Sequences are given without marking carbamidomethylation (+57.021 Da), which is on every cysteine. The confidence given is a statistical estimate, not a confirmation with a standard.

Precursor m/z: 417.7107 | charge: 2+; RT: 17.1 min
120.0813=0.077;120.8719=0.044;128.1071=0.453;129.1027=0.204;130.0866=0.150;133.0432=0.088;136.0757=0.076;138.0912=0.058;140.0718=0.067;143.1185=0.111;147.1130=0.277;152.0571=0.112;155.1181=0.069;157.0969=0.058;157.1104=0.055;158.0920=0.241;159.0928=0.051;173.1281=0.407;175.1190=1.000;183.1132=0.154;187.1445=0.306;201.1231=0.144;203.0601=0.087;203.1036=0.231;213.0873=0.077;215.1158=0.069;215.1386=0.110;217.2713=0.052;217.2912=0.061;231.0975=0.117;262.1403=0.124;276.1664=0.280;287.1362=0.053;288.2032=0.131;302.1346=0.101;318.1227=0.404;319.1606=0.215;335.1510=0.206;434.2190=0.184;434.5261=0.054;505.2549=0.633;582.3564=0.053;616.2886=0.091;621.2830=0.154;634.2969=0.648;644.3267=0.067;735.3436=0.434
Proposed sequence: VTEAVCR
P(correct): 0.99
Molecular formula: C33H59N11O12S
Precursor error: +0.4 ppm
Cleavages seen: 6 of 6
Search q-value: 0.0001
Taxon: Proteus mirabilis
Order taken from the database: none
Labelled peaks: 175.1190: y1 | 335.1510: y2 | 434.2190: y3 | 505.2549: y4 | 634.2969: y5 | 735.3436: y6 | 201.1231: b2 | 158.0920: y1-NH3 | 318.1227: y2-NH3 | 616.2886: y5-H2O | 183.1132: b2-H2O | 173.1281: a2 | 203.1036: int TE-CO | 213.0873: int TE-H2O | 231.0975: int TE | 302.1346: int TEA | 133.0432: immonium C(cam)

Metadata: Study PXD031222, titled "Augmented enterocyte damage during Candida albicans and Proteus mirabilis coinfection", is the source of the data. The study's record names Candida albicans and Proteus mirabilis HI4320. Sample details: strain: HI4320; medium: KBM cell culture medium; treatment: none (unconditioned medium); time: 5 h. Digestion protease: trypsin. The instrument in this experiment was Q Exactive HF.